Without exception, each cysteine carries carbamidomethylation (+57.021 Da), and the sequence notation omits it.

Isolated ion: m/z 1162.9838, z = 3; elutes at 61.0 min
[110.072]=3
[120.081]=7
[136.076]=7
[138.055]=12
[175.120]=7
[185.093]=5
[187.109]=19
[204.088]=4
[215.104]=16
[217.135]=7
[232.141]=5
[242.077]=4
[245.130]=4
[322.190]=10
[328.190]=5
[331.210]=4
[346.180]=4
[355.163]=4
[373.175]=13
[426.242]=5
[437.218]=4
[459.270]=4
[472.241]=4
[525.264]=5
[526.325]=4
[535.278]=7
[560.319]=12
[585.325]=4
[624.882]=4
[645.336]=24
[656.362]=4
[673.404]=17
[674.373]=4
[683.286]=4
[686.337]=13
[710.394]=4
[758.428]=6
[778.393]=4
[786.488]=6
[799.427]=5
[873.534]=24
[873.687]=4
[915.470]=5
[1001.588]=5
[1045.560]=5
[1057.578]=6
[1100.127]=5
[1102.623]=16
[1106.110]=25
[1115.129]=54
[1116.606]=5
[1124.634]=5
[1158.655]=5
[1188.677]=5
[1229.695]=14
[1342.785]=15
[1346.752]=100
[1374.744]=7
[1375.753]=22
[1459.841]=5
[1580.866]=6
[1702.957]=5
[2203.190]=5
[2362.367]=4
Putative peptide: DVIGSDVLLAEKRSSLTTAALPFTQSILTQVGR - near certain, 99%
Species: Homo sapiens | Residues whose order the peaks leave open: G4-S5, D6-V7, L9-T17, T18-A20, P22-F23, Q25-S26
Fragment ions: y12 at 1346.752; y21-H2O^2 at 1115.129; a2 at 187.109; y6 at 673.404; y10 at 1102.623; b2 at 215.104; b7 at 686.337; internal IGSD at 373.175; y5 at 560.319; internal PF-CO at 217.135; imm(F) at 120.081; y1 at 175.120; y7 at 786.488; y9 at 1001.588; y13 at 1459.841; y32^3 at 1124.634; y16 at 1702.957; y2 at 232.141; b8 at 799.427; b3 at 328.190; b5 at 472.241; internal PF at 245.130; internal PFT at 346.180; y4 at 459.270; y3 at 331.210

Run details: Sample origin: Homo sapiens. Digestion protease: trypsin. The experiment used HCD for fragmentation.